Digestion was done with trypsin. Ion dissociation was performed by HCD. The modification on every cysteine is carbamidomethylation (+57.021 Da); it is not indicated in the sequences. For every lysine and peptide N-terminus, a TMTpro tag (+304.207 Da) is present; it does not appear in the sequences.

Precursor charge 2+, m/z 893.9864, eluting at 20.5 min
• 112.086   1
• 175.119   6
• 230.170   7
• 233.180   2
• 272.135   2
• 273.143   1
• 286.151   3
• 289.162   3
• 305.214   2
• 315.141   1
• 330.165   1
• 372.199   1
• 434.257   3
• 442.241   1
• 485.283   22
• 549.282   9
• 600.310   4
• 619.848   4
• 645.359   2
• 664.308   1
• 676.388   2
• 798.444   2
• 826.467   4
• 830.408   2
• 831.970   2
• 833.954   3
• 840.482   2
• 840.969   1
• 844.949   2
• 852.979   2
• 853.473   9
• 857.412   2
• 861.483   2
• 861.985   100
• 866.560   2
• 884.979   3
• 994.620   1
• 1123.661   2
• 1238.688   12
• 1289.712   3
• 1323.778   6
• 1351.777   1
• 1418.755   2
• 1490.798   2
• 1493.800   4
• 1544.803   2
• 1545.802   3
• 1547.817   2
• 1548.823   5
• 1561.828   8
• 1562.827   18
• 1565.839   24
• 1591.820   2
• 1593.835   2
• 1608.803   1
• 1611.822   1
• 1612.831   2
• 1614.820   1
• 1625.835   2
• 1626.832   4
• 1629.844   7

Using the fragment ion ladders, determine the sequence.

Precursor m/z 893.9864, charge 2+, neutral mass 1785.958 Da.

y ions, from the C-terminus, starting at water plus a proton (19.018):
y1 175.119: +156.101 = R
y2 289.162: +114.043 = N
y4 549.282: +260.120 = a gap consistent with L/I + M(+15.99), or P + Y
y5 664.308: +115.026 = D
Remaining mass between the last y ion and MH+: 1122.66 = a gap (residues unknown)

From the N-terminus, the b series, with one proton (1.007) as its origin:
b1 434.257: +433.250 = E with the terminal +304.21
b2 866.560: +432.303 = K(+304.21)
b3 994.620: +128.060 = Q
b4 1123.661: +129.041 = E
b5 1238.688: +115.027 = D
b6 1351.777: +113.089 = L/I
Gap from the last b ion to MH+ - H2O: 417.18 = a gap (residues unknown)

Between the cleavages of b 1351.777 and y 289.162, by the precursor mass: 147.03 = M(+15.99)

Calculated mass 1785.954 Da; matched peptide EKQEDIM(+15.99)NR. The mass differences alone cannot distinguish L from I.

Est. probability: 99%
Assigned peaks: y1 +R at 175.12 | y2 +N at 289.16 | y4 +IM(+15.99) at 549.28 | y5 +D at 664.31 | b1 +E at 434.26 | b2 +K at 866.56 | b3 +Q at 994.62 | b4 +E at 1123.66 | b5 +D at 1238.69 | b5^2 at 619.85 | b6 +I at 1351.78 | b6^2 at 676.39 | y2-17 at 272.14 | y3-64 at 372.20 | y4-64 at 485.28 | y5-64 at 600.31 | y7-64 at 857.41 | y8-64 at 1289.71 | a6 at 1323.78 | prec-64^2 at 861.99 | prec-18^2 at 884.98 | R-17 immonium at 112.09 | cleaved tag at 305.21